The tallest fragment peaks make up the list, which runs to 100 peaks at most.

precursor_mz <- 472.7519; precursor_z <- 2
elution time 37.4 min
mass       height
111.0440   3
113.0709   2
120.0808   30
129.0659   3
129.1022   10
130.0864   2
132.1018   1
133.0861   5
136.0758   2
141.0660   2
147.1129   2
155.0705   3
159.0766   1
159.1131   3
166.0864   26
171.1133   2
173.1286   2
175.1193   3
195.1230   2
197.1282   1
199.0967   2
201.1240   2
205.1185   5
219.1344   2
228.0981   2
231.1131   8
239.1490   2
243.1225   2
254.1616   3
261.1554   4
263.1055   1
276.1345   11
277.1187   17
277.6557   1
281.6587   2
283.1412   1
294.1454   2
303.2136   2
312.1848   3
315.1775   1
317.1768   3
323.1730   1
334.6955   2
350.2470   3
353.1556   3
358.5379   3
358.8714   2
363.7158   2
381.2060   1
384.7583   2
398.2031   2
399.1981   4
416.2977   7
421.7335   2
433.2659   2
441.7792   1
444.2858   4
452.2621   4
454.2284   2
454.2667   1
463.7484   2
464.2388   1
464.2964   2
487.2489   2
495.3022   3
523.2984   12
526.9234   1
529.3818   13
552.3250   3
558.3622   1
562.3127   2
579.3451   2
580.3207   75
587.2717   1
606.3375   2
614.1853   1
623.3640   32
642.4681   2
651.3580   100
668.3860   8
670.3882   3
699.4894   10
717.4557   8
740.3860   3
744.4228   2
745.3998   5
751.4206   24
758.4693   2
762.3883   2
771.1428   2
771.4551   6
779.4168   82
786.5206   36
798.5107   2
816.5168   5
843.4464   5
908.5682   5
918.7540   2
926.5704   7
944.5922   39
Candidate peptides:
- RPPTAGAQF | confident, 99%
PTMs: none
Formula: C42H65N13O12
Calculated mass: 943.4876 Da
Error: +1.8 ppm
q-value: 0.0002
Protein: Unconventional myosin-Ia (MYO1A, Q9UBC5)
Neutral mass: 943.489 Da
Order not shown by the fragments: R1-P2, P3-T4
Labelled peaks:
m/z 120.0808: imm. F
m/z 129.0659: int(AG)
m/z 166.0864: y(1)
m/z 254.1616: b(2)
m/z 276.1345: y(2)-H2O
m/z 277.1187: y(2)-NH3
m/z 281.6587: b(6)-H2O++
m/z 294.1454: y(2)
m/z 317.1768: b(7)-H2O++
m/z 381.2060: b(8)-H2O++
m/z 398.2031: int(PTAGA)
m/z 452.2621: b(4)
m/z 463.7484: precursor-H2O++
m/z 464.2388: precursor-NH3++
m/z 495.3022: a(5)
m/z 523.2984: b(5)
m/z 552.3250: a(6)
m/z 562.3127: b(6)-H2O
m/z 580.3207: b(6)
m/z 623.3640: a(7)
m/z 651.3580: b(7)
m/z 751.4206: a(8)
m/z 762.3883: b(8)-NH3
m/z 779.4168: b(8)
Likely interfering peptide: GTSGLILKR [z=2] - b(2) 159.0766, y(1) 175.1193, y(2) 303.2136, y(3) 416.2977, y(4) 529.3818, y(5) 642.4681, y(6) 699.4894, y(7) 786.5206

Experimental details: Source organism: Homo sapiens. The sample: material: primary tumor tissue (colon); clinical group: colorectal adenocarcinoma; extract: HLA class I peptides (W6/32 immunoprecipitation). The analysis was done without digesting the sample with a protease. MS used: Orbitrap Ascend.